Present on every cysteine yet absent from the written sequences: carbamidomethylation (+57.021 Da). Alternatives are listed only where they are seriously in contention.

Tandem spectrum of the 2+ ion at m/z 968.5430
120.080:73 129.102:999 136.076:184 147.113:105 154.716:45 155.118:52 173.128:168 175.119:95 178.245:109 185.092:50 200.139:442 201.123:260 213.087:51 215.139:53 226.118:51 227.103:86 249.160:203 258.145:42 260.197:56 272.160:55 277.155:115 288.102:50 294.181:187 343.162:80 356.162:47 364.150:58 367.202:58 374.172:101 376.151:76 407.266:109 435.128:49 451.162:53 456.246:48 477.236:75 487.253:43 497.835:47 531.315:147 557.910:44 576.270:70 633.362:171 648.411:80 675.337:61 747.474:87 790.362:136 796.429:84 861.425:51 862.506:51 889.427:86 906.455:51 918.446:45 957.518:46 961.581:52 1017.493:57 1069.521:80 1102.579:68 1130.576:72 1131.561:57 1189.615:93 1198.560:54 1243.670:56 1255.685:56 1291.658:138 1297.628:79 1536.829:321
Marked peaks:
m/z 147.113: y1
m/z 294.181: y2
m/z 407.266: y3
m/z 648.411: y5
m/z 747.474: y6
m/z 862.506: y7
m/z 961.581: y8
m/z 1536.829: y13
m/z 201.123: b2
m/z 272.160: b3
m/z 1189.615: b11
m/z 129.102: y1-18
m/z 277.155: y2-17
m/z 957.518: b9-18
m/z 173.128: a2
m/z 343.162: internal DVQ
m/z 376.151: internal PDY
m/z 456.246: internal DVQL
m/z 576.270: internal PDYSL
m/z 675.337: internal PDYSLV
m/z 120.080: immonium F
m/z 136.076: immonium Y
Best candidate: SLAKPDYSLVDVQLIFK, probability 99%
PTMs: none; Theoretical neutral mass: 1935.0717 Da; Share of listed intensity explained: 49%; Backbone bonds with an ion: 10 of 16; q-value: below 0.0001; Measured neutral mass: 1935.071 Da

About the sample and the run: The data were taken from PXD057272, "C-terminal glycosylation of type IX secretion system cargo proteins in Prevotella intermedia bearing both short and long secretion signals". The sample was taken from Prevotella intermedia ATCC 25611 = DSM 20706. Anaerobic culture 24 h; membrane, vesicle and culture fluid fractions; partial TFMS deglycosylation; SDS-PAGE into 12 gel segments, in-gel trypsin digestion; nanoLC-MS/MS on Orbitrap Fusion Lumos with FAIMS (-25/-45 V), HCD and targeted CID. Sample conditions: strain: ATCC 25611; medium: brain-heart infusion and tryptic soy broth with hemin, vitamin K and cysteine; time: 24 h growth. Peptides were produced with trypsin as the protease. Spectrometer: Orbitrap Fusion Lumos.